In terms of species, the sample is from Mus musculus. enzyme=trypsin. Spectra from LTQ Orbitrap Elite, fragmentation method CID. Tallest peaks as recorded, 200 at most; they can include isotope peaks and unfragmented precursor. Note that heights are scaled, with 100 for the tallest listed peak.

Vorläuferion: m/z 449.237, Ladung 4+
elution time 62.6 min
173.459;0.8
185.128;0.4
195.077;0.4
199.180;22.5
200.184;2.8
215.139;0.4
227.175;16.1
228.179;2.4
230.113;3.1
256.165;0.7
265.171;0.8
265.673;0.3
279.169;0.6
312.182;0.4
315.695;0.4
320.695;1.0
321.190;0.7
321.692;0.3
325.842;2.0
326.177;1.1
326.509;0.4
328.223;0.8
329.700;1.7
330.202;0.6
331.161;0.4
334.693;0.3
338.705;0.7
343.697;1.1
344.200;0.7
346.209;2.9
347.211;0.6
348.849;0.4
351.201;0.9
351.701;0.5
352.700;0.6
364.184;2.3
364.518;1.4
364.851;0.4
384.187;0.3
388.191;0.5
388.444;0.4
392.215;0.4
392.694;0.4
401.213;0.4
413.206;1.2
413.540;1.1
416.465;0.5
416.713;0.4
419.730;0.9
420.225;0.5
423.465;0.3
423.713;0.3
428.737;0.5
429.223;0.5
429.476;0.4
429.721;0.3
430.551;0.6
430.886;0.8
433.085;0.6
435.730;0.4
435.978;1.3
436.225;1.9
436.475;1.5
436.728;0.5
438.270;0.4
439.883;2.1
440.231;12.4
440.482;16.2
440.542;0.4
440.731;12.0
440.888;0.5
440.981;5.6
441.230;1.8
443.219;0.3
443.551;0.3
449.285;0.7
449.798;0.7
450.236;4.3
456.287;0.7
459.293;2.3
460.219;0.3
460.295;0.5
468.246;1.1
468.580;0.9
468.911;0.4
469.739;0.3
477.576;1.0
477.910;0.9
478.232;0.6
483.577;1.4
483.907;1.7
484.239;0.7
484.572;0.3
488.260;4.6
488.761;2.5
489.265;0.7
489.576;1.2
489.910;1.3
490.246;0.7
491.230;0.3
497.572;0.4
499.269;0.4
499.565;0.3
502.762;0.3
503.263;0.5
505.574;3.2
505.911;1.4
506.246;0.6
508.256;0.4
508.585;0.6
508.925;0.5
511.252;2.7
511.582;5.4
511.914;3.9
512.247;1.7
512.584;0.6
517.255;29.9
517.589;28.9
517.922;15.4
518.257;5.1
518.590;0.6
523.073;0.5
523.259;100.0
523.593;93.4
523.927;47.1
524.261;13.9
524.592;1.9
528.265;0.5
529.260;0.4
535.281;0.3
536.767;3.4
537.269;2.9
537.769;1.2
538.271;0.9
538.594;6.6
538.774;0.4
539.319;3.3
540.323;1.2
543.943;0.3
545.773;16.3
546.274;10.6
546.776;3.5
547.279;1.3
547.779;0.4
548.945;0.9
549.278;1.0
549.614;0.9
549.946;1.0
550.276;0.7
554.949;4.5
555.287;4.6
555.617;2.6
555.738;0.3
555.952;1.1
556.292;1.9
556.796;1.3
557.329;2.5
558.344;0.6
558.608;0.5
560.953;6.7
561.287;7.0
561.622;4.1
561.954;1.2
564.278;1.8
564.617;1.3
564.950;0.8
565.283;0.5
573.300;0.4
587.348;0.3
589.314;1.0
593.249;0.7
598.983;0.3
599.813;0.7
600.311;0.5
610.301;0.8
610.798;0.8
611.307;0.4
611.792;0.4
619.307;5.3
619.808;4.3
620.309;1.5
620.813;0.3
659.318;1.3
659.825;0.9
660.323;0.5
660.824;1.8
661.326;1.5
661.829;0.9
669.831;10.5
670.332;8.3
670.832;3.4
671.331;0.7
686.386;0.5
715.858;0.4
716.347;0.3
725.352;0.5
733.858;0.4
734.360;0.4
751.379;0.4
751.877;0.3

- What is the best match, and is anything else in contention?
  LITQTFN[+0.9840]HHNQLAQK
Reliability: good, 85%
Other possibilities: LITQTFNHHN[+0.9840]QLAQK (speculative, 10%)

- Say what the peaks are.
  185.128 → internal LA
199.180 → a2+
200.184 → a2+ isotope
215.139 → internal IT
227.175 → b2+
228.179 → b2+ isotope
230.113 → internal TQ
325.842 → y8+++
326.177 → y8+++ isotope
326.509 → y8+++ 2nd isotope
328.223 → b3+
331.161 → internal TQT
346.209 → y3+
347.211 → y3+ isotope
351.201 → y6++
351.701 → y6++ isotope
364.184 → y9+++
364.518 → y9+++ isotope
364.851 → y9+++ 2nd isotope
392.694 → y13++++
413.206 → y10+++
413.540 → y10+++ isotope
419.730 → y7++
438.270 → b4-H2O+
459.293 → y4+
460.295 → y4+ isotope
469.739 → b8-H2O++
478.232 → internal TQTF
483.577 → b12+++
483.907 → b12+++ isotope
484.239 → b12+++ 2nd isotope
484.572 → b12+++ 3rd isotope
488.260 → y8++
488.761 → y8++ isotope
489.265 → y8++ 2nd isotope
489.576 → y12+++
489.910 → y12+++ isotope
490.246 → y12+++ 2nd isotope
523.259 → y13+++
523.593 → y13+++ isotope
523.927 → y13+++ 2nd isotope
524.261 → y13+++ 3rd isotope
539.319 → b5-H2O+
540.323 → b5-H2O+ isotope
545.773 → y9++
546.274 → y9++ isotope
546.776 → y9++ 2nd isotope
547.279 → y9++ 3rd isotope
557.329 → b5+
560.953 → y14+++
561.287 → y14+++ isotope
561.622 → y14+++ 2nd isotope
561.954 → y14+++ 3rd isotope
587.348 → y5+
619.307 → y10++
619.808 → y10++ isotope
620.309 → y10++ 2nd isotope
620.813 → y10++ 3rd isotope
659.318 → b11-H2O++
659.825 → b11-H2O++ isotope
660.323 → b11-H2O++ 2nd isotope
660.824 → y11-H2O++
661.326 → y11-H2O++ isotope
661.829 → y11-H2O++ 2nd isotope
669.831 → y11++
670.332 → y11++ isotope
670.832 → y11++ 2nd isotope
671.331 → y11++ 3rd isotope
686.386 → b6-H2O+
715.858 → b12-H2O++
716.347 → b12-NH3++
725.352 → y12-NH3++
733.858 → y12++
734.360 → y12++ isotope
751.379 → b13-H2O++
751.877 → b13-H2O++ isotope